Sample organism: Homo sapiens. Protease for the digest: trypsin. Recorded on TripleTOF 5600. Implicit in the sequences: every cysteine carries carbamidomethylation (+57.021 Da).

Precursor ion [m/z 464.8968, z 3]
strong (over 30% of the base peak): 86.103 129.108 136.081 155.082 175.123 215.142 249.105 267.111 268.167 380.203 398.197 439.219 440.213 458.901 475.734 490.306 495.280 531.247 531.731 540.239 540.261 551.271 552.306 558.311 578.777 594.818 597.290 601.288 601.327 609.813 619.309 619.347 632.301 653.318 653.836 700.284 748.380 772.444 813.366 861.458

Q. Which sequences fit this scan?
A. SSDNKLEETLTR
Estimated probability: 0.99
Other possibilities: none

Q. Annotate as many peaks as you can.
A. 748.380 is y6, 609.813 is y10++, 861.458 is y7, 490.306 is y4, 619.347 is y5, 601.327 is y5-H2O, 458.901 is parent-H2O+++, 495.280 is y8++, 552.306 is y9++, 601.288 is b11-NH3++